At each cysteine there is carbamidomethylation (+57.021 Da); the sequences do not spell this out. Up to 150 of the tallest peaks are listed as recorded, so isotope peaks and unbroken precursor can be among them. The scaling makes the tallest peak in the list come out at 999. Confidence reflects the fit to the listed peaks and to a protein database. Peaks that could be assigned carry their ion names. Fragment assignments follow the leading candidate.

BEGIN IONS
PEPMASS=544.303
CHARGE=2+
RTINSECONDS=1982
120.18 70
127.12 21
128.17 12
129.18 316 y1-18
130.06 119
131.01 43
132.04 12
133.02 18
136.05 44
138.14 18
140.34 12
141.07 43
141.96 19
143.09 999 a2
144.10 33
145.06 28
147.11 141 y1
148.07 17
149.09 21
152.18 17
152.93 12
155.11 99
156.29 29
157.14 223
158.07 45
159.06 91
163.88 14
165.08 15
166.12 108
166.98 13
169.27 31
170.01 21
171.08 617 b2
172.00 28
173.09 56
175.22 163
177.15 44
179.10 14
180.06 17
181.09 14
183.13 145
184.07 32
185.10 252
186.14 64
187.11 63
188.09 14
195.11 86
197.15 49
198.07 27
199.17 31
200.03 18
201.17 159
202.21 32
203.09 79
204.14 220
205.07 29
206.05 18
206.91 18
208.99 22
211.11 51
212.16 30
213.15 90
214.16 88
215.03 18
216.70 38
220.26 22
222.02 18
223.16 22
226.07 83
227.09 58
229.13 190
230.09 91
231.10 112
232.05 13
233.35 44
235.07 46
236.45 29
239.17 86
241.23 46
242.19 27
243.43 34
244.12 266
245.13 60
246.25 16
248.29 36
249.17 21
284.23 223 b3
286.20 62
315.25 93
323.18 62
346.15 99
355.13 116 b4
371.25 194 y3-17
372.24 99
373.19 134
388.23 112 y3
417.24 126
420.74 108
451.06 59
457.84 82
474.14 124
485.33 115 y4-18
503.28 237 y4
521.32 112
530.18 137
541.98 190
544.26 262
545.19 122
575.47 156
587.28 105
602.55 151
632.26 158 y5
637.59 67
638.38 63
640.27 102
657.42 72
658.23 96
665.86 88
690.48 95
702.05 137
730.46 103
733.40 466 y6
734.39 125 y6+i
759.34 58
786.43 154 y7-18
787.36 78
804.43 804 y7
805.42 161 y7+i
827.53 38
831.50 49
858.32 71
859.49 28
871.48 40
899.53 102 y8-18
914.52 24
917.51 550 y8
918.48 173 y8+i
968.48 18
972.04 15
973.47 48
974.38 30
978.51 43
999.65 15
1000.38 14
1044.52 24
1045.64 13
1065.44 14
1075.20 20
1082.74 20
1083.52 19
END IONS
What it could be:
  AVIATEDQLK	0.99
Modified residues: none | Formula: C47H82N12O17 | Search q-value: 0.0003 | Order not shown by the fragments: A1-V2, Q8-L9

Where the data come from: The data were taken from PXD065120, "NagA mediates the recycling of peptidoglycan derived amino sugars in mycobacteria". Sampled organism(s): Mycolicibacterium smegmatis. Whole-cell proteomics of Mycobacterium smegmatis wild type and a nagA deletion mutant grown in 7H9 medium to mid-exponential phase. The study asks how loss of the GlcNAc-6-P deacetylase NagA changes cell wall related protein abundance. The sample: material: whole cells; medium: Middlebrook 7H9; time: mid-exponential phase (OD600 0.8); genotype: nagA deletion mutant. Protein digestion was performed with trypsin. The data come from Orbitrap Fusion. The fragment scans are low resolution (about ±0.5 m/z).